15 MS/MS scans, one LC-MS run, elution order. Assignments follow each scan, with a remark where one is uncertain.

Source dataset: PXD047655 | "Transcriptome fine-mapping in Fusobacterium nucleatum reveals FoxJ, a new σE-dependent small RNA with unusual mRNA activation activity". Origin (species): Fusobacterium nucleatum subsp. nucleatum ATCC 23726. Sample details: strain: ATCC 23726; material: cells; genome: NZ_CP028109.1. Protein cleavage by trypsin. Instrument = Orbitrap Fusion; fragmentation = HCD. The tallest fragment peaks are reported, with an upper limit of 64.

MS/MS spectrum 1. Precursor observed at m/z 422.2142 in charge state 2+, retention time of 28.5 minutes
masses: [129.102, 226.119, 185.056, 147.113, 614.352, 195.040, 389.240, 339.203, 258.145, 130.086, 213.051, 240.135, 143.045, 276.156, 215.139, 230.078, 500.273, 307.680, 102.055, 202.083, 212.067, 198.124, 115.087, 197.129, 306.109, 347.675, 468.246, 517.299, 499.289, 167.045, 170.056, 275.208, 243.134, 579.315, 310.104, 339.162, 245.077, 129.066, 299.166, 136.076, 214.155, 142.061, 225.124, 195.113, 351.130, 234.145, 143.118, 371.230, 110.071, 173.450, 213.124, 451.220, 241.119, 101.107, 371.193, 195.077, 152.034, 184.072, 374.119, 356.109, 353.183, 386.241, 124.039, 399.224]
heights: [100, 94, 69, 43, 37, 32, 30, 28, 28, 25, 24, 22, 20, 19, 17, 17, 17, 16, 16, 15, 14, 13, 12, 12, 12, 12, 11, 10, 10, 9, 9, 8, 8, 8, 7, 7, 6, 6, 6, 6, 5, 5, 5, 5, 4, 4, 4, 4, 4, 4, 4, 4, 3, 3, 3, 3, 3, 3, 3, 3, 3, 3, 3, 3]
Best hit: DNPQIEK
Match confidence: 99%
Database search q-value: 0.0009
Source protein: Autotransporter domain-containing protein (HMPREF0397_1414, D5RDX9)
Taxon: Fusobacterium nucleatum
Residues whose order the peaks leave open: D1-N2
Fragment ions: y1 (147.11), y2 (276.16), y3 (389.24), y4 (517.30), y5 (614.35), y5²⁺ (307.68), b2 (230.08), y1-H2O (129.10), y1-NH3 (130.09), y2-H2O (258.15), y3-H2O (371.23), y4-H2O (499.29), y4-NH3 (500.27), y5-NH3²⁺ (299.17), b2-H2O (212.07), b2-NH3 (213.05), b3-NH3 (310.10), a2 (202.08), int. PQI (339.20), int. QIE-H2O (353.18), int. QIE (371.19), int. PQIE (468.25), immonium K (101.11), immonium E (102.06)

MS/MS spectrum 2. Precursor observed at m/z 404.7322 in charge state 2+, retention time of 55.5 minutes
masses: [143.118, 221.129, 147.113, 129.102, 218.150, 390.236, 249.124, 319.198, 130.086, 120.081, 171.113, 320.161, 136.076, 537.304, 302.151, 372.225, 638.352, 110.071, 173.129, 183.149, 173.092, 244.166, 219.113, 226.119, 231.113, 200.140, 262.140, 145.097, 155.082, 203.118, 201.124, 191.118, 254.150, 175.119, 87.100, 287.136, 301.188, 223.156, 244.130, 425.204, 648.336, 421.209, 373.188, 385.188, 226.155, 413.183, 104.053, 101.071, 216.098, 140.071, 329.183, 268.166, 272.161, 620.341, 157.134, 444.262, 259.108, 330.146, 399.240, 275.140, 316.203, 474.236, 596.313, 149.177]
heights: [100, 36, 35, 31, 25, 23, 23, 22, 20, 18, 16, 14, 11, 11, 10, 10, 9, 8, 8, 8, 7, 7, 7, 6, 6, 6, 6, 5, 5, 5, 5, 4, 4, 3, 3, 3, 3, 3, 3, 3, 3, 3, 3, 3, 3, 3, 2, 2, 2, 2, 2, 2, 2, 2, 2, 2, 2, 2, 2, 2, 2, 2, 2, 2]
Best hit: GLTFATAK
Match confidence: 99%
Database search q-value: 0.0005
Source protein: Transcriptional repressor NrdR (nrdR, Q8R605)
Taxon: Fusobacterium nucleatum
Residues whose order the peaks leave open: G1-L2
Fragment ions: y1 (147.11), y2 (218.15), y3 (319.20), y4 (390.24), y5 (537.30), y6 (638.35), b2 (171.11), b3 (272.16), y1-H2O (129.10), y1-NH3 (130.09), y2-H2O (200.14), y2-NH3 (201.12), y3-H2O (301.19), y4-H2O (372.23), y6-H2O (620.34), b3-H2O (254.15), a2 (143.12), a3 (244.17), int. AT-CO (145.10), int. AT-H2O (155.08), int. AT (173.09), int. FA-CO (191.12), int. FA (219.11), int. TF-CO (221.13), int. ATA-H2O (226.12), int. TF-H2O (231.11), int. ATA (244.13), int. TF (249.12), int. TFA-H2O (302.15), int. TFA (320.16), int. TFAT (421.21), immonium F (120.08)

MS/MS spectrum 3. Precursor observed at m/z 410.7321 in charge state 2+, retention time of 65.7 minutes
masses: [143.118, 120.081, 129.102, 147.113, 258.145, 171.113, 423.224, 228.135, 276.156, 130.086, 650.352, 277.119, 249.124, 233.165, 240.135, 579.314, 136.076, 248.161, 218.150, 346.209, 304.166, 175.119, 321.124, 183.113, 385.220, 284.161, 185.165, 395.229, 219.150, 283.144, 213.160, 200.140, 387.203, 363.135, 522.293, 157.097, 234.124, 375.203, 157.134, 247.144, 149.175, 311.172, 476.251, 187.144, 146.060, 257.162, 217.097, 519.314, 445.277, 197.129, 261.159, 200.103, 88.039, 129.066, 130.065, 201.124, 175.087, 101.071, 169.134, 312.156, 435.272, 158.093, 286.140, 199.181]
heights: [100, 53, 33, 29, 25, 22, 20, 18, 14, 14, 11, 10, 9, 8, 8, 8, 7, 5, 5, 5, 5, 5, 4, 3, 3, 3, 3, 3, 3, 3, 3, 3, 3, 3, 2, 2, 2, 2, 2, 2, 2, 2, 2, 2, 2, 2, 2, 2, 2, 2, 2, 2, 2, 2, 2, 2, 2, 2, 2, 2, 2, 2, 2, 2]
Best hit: GLAGVFEK
Match confidence: 99%
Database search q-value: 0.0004
Source protein: Lysine 5,6-aminomutase alpha subunit (FN1863, Q8RHX7)
Taxon: Fusobacterium nucleatum
Residues whose order the peaks leave open: G1-L2
Fragment ions: y1 (147.11), y2 (276.16), y3 (423.22), y4 (522.29), y5 (579.31), y6 (650.35), b2 (171.11), y1-H2O (129.10), y1-NH3 (130.09), y2-H2O (258.15), a2 (143.12), int. AG-CO (101.07), int. AG (129.07), int. GV (157.10), int. VF-CO (219.15), int. AGV (228.14), int. VF (247.14), int. FE-CO (249.12), int. FE (277.12), int. GVF (304.17), int. AGVF (375.20), immonium F (120.08)

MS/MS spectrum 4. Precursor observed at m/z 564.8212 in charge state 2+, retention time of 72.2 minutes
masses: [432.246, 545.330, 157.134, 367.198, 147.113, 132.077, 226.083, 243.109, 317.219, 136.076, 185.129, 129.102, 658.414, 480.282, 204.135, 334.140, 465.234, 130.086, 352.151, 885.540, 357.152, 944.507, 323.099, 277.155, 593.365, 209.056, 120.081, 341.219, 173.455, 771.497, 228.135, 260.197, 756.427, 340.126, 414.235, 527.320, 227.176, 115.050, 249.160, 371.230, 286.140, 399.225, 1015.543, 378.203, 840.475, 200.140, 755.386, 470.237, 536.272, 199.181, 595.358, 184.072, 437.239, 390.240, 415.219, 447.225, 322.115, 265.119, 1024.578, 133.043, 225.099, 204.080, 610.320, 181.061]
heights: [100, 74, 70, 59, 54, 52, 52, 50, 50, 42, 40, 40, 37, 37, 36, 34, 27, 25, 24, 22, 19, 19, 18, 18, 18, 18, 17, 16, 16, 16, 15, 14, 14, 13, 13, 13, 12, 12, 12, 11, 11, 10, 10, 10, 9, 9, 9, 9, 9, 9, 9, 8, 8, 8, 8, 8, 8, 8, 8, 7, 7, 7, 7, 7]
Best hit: LASTYIIYGK
Match confidence: 99%
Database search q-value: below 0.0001
Source protein: Peptidase M16 inactive domain protein (HMPREF0397_0164, D5RAC9)
Taxon: Fusobacterium nucleatum
Residues whose order the peaks leave open: S3-T4
Fragment ions: y1 (147.11), y2 (204.14), y3 (367.20), y4 (480.28), y5 (593.37), y6 (756.43), y8 (944.51), y9 (1015.54), b2 (185.13), b5 (536.27), y1-H2O (129.10), y1-NH3 (130.09), a2 (157.13), int. STY-H2O (334.14), int. STY (352.15), int. TYI (378.20), int. YII (390.24), int. STYI (465.23), immonium Y (136.08)

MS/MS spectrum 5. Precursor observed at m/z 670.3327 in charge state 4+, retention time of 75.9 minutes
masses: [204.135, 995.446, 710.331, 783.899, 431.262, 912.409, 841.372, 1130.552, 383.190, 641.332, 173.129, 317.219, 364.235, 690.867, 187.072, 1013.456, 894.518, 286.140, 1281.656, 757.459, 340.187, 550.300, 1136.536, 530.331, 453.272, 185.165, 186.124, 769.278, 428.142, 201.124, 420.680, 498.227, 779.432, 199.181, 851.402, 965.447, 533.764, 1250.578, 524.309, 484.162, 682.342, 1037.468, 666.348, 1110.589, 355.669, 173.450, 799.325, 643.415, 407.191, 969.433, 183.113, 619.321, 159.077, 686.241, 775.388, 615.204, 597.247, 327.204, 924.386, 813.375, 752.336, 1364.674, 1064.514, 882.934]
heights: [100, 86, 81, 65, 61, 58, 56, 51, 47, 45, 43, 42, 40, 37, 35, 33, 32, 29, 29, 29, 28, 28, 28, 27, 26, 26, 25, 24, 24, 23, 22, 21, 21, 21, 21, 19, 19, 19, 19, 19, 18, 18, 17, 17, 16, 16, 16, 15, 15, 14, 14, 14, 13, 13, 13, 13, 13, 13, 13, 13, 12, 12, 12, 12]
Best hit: LIHGEC[Carbamidomethyl]MATVGEVGNSEHNLVNIGK
Match confidence: 50%
Close rivals: LIHGEC[Carbamidomethyl]MATVGEVGNSEHNLVNLGK, 50%
Fragment ions, taking the likeliest candidate: y2 (204.14), y3 (317.22), y4 (431.26), y5 (530.33), y6 (643.42), y7 (757.46), y8 (894.52), y10 (1110.59), y12 (1281.66), y12²⁺ (641.33), y13²⁺ (690.87), y15²⁺ (783.90), b3 (364.24), b5 (550.30), b6 (710.33), b6²⁺ (355.67), b7 (841.37), b8 (912.41), b9 (1013.46), y2-H2O (186.12), y15-NH3²⁺ (775.39), b9-H2O (995.45), b9-H2O²⁺ (498.23), a2 (199.18), a7 (813.38), int. GE-CO (159.08), int. TV-CO (173.13), int. TV-H2O (183.11), int. GE (187.07), int. TV (201.12), int. VGE (286.14), int. NLV (327.20), int. HGEC[Carbamidomethyl] (484.16)

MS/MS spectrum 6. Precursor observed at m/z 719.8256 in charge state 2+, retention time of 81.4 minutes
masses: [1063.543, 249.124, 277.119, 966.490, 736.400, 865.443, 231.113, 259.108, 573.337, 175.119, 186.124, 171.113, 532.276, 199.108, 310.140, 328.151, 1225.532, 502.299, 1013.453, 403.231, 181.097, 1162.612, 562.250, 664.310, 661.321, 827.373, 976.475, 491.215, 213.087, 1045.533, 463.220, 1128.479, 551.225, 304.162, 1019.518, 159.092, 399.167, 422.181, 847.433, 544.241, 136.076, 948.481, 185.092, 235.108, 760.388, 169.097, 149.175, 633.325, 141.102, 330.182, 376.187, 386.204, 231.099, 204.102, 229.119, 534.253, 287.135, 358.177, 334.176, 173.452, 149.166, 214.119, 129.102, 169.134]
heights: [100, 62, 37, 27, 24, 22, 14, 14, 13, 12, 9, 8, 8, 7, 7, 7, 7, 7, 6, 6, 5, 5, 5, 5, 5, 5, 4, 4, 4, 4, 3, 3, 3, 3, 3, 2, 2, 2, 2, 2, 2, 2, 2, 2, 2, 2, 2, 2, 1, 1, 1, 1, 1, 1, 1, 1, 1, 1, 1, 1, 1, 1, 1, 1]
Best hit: NVPDWYIESC[Carbamidomethyl]R
Match confidence: 90%
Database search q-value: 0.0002
Source protein: DNA polymerase III PolC-type (polC, D5RFY0)
Taxon: Fusobacterium nucleatum
Residues whose order the peaks leave open: N1-V2, S9-C10
Fragment ions: y1 (175.12), y3 (422.18), y4 (551.23), y5 (664.31), y6 (827.37), y7 (1013.45), y8 (1128.48), y9 (1225.53), b2 (214.12), a2 (186.12), immonium Y (136.08), immonium W (159.09)
Probably co-isolated: EFVPTEYAVVER [z=2] - b2 (277.12), y2 (304.16), b3 (376.19), y3 (403.23), y4 (502.30), y5 (573.34), y6 (736.40), y7 (865.44), y8 (966.49), y9 (1063.54), y10 (1162.61)

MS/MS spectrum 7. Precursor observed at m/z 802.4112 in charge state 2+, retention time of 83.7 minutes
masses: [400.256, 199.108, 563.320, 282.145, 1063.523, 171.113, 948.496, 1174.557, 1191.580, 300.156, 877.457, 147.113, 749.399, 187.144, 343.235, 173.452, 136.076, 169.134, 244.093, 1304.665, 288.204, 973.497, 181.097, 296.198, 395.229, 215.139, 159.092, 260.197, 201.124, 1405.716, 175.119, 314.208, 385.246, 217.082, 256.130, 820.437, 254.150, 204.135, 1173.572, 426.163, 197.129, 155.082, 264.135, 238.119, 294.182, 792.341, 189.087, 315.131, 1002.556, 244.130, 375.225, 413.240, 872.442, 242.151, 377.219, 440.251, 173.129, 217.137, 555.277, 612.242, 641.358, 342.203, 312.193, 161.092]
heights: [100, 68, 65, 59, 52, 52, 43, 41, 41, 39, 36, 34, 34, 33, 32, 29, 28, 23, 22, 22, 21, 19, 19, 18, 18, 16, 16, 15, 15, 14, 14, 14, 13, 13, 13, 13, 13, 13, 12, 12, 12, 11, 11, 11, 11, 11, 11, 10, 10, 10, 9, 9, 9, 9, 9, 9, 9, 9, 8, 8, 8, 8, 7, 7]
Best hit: TPTIQDAGAWYGPVK
Match confidence: 99%
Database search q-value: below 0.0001
Source protein: TonB-dependent receptor plug domain protein (HMPREF0397_0113, D5RA78)
Taxon: Fusobacterium nucleatum
Residues whose order the peaks leave open: T1-P2, P13-V14
Fragment ions: y1 (147.11), y3 (343.24), y4 (400.26), y5 (563.32), y6 (749.40), y7 (820.44), y8 (877.46), y9 (948.50), y10 (1063.52), y11 (1191.58), y12 (1304.67), y13 (1405.72), b2 (199.11), b3 (300.16), b4 (413.24), y11-H2O (1173.57), y11-NH3 (1174.56), b2-H2O (181.10), b3-H2O (282.15), b4-H2O (395.23), a2 (171.11), a4 (385.25), int. GP (155.08), int. PV-CO (169.13), int. TI-CO (187.14), int. PV (197.13), int. TI (215.14), int. IQ (242.15), int. QD (244.09), int. GPV (254.15), int. PTI-H2O (294.18), int. PTI (312.19), int. QDA (315.13), int. PTIQ (440.25), int. PTIQD (555.28), immonium Y (136.08), immonium W (159.09)

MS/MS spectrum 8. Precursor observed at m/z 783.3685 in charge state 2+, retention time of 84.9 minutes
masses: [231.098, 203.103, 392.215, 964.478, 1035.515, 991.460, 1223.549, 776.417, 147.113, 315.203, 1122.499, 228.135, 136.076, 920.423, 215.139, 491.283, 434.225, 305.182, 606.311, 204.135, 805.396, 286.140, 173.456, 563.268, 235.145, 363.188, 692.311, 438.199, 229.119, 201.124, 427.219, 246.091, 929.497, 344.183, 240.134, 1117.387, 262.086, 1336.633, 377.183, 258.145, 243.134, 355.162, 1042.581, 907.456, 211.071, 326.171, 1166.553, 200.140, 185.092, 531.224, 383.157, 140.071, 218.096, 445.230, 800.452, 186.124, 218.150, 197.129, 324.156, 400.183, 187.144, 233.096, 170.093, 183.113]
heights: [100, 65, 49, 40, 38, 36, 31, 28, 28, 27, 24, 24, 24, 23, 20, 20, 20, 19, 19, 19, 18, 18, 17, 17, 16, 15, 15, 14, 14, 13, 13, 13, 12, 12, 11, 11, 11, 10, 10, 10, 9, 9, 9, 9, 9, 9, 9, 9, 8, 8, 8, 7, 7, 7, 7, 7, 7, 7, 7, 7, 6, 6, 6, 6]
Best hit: GDLNMAGMGLDVSTGK
Match confidence: 99%
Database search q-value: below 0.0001
Source protein: Outer membrane autotransporter barrel domain protein (HMPREF0397_1639, D5REK4)
Taxon: Fusobacterium nucleatum
Residues whose order the peaks leave open: G1-L3, G9-L10
Fragment ions: y1 (147.11), y2 (204.14), y3 (305.18), y4 (392.22), y5 (491.28), y6 (606.31), y8 (776.42), y9 (907.46), y10 (964.48), y11 (1035.52), y12 (1166.55), b3 (286.14), b4 (400.18), b5 (531.22), y2-H2O (186.12), y9-H2O²⁺ (445.23), b4-NH3 (383.16), a3 (258.15), int. GMG (246.09)
Probably co-isolated: TEITMADLEEASEK [z=2] - b2 (231.10), b3 (344.18), y3 (363.19), y4 (434.23), y5 (563.27), y6 (692.31), y7 (805.40), y8 (920.42), y9 (991.46), y10 (1122.50), y11 (1223.55), y12 (1336.63)

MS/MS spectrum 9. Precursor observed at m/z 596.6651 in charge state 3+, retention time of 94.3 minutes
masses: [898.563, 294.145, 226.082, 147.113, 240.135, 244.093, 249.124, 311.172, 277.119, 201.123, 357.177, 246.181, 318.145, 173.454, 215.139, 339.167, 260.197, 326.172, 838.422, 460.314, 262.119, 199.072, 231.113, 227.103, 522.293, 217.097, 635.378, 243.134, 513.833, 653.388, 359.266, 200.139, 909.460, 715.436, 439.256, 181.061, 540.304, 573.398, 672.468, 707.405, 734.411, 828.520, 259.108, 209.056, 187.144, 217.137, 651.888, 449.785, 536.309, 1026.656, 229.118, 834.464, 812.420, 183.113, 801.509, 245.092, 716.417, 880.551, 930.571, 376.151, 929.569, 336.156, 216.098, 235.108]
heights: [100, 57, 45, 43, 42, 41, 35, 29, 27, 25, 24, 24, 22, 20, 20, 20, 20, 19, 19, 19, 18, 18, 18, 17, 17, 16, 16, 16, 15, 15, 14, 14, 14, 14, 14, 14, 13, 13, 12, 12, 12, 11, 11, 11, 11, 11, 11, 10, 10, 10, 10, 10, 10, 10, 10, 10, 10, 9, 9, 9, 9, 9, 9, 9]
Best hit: ENIEFEKPEVLTLVK
Match confidence: 99%
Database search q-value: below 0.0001
Source protein: Polyribonucleotide nucleotidyltransferase (pnp, Q8RIA1)
Taxon: Fusobacterium nucleatum
Residues whose order the peaks leave open: E1-N2, F5-E6
Fragment ions: y1 (147.11), y2 (246.18), y3 (359.27), y4 (460.31), y5 (573.40), y6 (672.47), y7 (801.51), y8 (898.56), y8²⁺ (449.79), y9 (1026.66), y9²⁺ (513.83), y11²⁺ (651.89), b2 (244.09), b3 (357.18), y8-H2O (880.55), y12-H2O²⁺ (707.41), b2-H2O (226.08), b3-H2O (339.17), a2 (216.10), int. PEV (326.17), int. PEVL (439.26), int. PEVLT (540.30), int. PEVLTL (653.39)

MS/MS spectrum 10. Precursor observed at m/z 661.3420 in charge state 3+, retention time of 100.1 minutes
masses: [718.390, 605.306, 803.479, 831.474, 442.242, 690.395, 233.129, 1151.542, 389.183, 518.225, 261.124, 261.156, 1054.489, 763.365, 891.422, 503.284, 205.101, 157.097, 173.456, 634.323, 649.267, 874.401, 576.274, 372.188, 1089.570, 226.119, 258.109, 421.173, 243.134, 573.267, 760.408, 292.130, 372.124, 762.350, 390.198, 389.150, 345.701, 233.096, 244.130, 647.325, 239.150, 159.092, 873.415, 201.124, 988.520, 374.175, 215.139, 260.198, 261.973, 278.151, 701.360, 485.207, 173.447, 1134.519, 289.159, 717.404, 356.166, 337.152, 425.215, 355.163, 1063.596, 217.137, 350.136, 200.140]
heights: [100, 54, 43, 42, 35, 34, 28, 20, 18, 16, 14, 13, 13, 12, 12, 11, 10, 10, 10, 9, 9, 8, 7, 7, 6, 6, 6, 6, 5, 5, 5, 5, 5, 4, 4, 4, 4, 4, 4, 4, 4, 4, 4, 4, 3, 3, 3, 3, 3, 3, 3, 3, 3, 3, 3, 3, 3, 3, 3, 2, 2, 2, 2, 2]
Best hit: VRADYLIPYQEMLENK
Match confidence: 99%
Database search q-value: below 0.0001
Source protein: site-specific DNA-methyltransferase (adenine-specific) (HMPREF0397_1331, D5RDP6)
Taxon: Fusobacterium nucleatum
Residues whose order the peaks leave open: V1-D4, N15-K16
Fragment ions: y2 (261.16), y3 (390.20), y4 (503.28), y5 (634.32), y6 (763.37), y7 (891.42), y8 (1054.49), y9 (1151.54), y9²⁺ (576.27), b4 (442.24), b5 (605.31), b6 (718.39), b7 (831.47), y2-NH3 (244.13), y3-H2O (372.19), y7-H2O (873.42), y7-NH3 (874.40), y9-NH3 (1134.52), b2-NH3 (239.15), b4-NH3 (425.22), b6-NH3 (701.36), a6 (690.40), a7 (803.48), int. LE-CO (215.14), int. PY-CO (233.13), int. LE (243.13), int. QE (258.11), int. PY (261.12), int. YQ (292.13), int. ADY (350.14), int. EML-H2O (356.17), int. EML (374.18), int. QEM (389.15), int. PYQ (389.18), int. YQE (421.17), int. PYQE (518.23), int. PYQEM (649.27), int. PYQEML (762.35)

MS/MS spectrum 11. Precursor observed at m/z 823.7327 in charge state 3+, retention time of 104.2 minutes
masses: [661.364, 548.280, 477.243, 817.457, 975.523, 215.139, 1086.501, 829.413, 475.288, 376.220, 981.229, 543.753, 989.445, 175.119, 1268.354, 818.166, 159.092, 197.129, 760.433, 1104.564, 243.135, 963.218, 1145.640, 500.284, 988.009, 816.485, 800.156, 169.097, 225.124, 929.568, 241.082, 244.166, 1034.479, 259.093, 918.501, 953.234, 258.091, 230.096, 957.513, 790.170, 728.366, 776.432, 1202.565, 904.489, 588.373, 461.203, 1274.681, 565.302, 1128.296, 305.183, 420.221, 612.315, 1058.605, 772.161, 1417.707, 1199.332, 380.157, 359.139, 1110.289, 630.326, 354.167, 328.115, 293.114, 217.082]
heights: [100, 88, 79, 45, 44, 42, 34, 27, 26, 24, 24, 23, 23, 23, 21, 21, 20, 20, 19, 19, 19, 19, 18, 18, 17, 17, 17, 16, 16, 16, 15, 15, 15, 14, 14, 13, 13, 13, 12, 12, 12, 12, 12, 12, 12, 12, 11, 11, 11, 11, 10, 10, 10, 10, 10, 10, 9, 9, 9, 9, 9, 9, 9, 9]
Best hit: WGATTLWM[Oxidation]APAYEGTGVIAGSASR
Match confidence: 98%
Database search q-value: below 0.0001
Source protein: Small ribosomal subunit protein uS5 (rpsE, Q8RIH3)
Taxon: Fusobacterium nucleatum
Residues whose order the peaks leave open: W1-L6, W7-A9, P10-A11, S21-S23
Fragment ions: y1 (175.12), y4 (420.22), y5 (477.24), y6 (548.28), y7 (661.36), y8 (760.43), y9 (817.46), y10 (918.50), y11 (975.52), y12 (1104.56), b6 (630.33), b9 (1034.48), b11 (1202.57), y11-H2O (957.51), y15-H2O (1417.71), b6-H2O (612.32), int. AP (169.10), int. TL-H2O (197.13), int. TL (215.14), int. YE (293.11), int. PAYE (461.20), immonium W (159.09)

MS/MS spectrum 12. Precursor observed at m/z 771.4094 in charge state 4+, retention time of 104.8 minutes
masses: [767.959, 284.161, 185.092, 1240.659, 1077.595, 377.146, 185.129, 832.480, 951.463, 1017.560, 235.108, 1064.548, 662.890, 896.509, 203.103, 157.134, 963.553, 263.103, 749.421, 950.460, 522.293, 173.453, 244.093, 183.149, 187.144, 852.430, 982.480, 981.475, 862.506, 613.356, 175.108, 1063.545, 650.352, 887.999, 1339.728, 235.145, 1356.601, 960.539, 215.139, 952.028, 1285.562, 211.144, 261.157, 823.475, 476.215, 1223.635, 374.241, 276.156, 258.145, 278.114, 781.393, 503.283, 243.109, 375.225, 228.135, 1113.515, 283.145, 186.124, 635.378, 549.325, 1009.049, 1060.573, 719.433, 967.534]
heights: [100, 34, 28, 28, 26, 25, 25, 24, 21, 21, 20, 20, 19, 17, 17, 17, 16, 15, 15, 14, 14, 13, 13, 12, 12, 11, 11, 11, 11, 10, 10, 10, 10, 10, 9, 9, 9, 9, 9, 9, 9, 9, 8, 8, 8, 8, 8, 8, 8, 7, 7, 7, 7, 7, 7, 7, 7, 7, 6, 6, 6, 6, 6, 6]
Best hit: GSNYGLENTLNQQEPIVQIELGASVRPR
Match confidence: 90%
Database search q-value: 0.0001
Source protein: Autotransporter beta-domain protein (HMPREF0397_1283, D5RDJ8)
Taxon: Fusobacterium nucleatum
Residues whose order the peaks leave open: G1-L10, I19-R28
Fragment ions: y10²⁺ (549.33), y11²⁺ (613.36), y12²⁺ (662.89), y13²⁺ (719.43), y14²⁺ (767.96), y15²⁺ (832.48), y16²⁺ (896.51), y17²⁺ (960.54), y18²⁺ (1017.56), y9-NH3 (967.53), y15-H2O²⁺ (823.48), y16-NH3²⁺ (888.00), y17-NH3²⁺ (952.03), y18-NH3²⁺ (1009.05), int. ASV (258.15)

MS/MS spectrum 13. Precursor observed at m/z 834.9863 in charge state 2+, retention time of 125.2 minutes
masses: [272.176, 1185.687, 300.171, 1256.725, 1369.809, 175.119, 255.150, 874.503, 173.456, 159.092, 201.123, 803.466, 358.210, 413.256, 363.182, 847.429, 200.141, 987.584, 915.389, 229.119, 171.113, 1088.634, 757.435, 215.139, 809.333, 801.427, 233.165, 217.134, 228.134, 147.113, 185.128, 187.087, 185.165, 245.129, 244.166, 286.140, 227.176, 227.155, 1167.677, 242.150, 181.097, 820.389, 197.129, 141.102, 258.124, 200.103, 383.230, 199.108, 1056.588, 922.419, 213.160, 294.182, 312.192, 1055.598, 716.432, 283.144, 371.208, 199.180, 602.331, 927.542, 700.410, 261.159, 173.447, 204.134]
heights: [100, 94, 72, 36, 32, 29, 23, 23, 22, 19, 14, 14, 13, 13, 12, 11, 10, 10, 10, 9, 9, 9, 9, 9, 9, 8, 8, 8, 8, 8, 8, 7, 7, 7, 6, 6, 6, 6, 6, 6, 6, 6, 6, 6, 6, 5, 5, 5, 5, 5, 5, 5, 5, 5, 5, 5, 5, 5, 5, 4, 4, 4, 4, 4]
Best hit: WIIAPTIASTILVDR
Match confidence: 99%
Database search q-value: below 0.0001
Source protein: SIS domain protein (HMPREF0397_0269, D5RAN4)
Taxon: Fusobacterium nucleatum
Residues whose order the peaks leave open: W1-I2, T10-I11, L12-D14
Fragment ions: y1 (175.12), y6 (716.43), y7 (803.47), y8 (874.50), y9 (987.58), y10 (1088.63), y11 (1185.69), y12 (1256.73), y13 (1369.81), b2 (300.17), b3 (413.26), b11 (1167.68), y3-H2O (371.21), a2 (272.18), int. PT-CO (171.11), int. PT-H2O (181.10), int. IA (185.13), int. LV-CO (185.17), int. TI-H2O (197.13), int. PT (199.11), int. II-CO (199.18), int. LV (213.16), int. TI (215.14), int. II (227.18), int. PTI-H2O (294.18), int. PTI (312.19), int. IAPT (383.23), immonium W (159.09)

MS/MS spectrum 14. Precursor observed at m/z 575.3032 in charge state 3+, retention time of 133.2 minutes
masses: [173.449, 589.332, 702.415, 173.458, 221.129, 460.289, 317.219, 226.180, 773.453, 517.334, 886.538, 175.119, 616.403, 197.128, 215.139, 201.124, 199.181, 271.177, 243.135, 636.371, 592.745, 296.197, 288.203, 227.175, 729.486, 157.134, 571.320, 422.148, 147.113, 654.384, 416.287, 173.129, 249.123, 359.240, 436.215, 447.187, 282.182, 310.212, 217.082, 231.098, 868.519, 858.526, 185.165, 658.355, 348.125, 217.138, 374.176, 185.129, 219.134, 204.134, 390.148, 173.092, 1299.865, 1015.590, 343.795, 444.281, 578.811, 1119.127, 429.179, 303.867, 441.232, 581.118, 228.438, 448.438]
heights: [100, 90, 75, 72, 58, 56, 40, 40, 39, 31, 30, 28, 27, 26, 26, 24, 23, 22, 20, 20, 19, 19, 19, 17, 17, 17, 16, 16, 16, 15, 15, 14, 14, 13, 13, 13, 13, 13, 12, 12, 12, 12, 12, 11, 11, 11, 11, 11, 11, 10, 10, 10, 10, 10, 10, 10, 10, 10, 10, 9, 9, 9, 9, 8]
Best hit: TFSEMIELALETAIR
Match confidence: 99%
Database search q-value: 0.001
Source protein: Uridine phosphorylase (deoD, D5RD99)
Taxon: Fusobacterium nucleatum
Residues whose order the peaks leave open: T1-F2, S3-E7
Fragment ions: y1 (175.12), y2 (288.20), y3 (359.24), y4 (460.29), y5 (589.33), y6 (702.42), y7 (773.45), y8 (886.54), b2 (249.12), y2-NH3 (271.18), y5-H2O (571.32), y8-H2O (868.52), b4-H2O (447.19), a2 (221.13), int. SEM (348.13), int. EMI (374.18)

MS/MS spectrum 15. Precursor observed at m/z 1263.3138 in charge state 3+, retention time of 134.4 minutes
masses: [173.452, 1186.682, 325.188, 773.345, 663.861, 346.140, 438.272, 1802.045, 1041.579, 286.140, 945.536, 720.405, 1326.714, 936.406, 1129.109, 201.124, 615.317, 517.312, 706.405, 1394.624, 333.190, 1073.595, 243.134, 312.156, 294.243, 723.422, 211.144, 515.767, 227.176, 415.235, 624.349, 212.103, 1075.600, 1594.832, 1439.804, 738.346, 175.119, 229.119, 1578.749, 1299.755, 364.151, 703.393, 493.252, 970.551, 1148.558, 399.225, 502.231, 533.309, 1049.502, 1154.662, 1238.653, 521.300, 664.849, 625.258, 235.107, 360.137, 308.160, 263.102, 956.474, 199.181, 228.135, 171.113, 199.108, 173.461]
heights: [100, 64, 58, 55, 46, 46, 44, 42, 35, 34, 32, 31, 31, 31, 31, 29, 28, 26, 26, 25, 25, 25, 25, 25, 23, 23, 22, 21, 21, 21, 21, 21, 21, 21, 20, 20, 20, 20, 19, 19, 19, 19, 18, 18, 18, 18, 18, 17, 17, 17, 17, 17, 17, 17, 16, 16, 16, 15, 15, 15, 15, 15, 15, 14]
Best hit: LGANHPIGPLALGDLIGLDVC[Carbamidomethyl]LAIMDVLYHETGDSK
Match confidence: 90%
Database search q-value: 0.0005
Source protein: 3-hydroxyacyl-CoA dehydrogenase, NAD binding domain protein (hbd, D5RAC0)
Taxon: Fusobacterium nucleatum
Residues whose order the peaks leave open: L1-G2, A3-H5, P6-I7, G8-L10, G13-D14, I16-L22, A23-I24, M25-D26, H30-K36
Fragment ions: y7 (773.35), y8 (936.41), y9 (1049.50), y10 (1148.56), y12 (1394.62), y14 (1578.75), b2 (171.11), b5 (493.25), b7 (703.39), b10 (970.55), b11 (1041.58), b11²⁺ (521.30), b12 (1154.66), b14 (1326.71), b14²⁺ (663.86), b15 (1439.80), b15²⁺ (720.41), int. LGD (286.14), int. MDV (346.14), int. LGDL (399.23)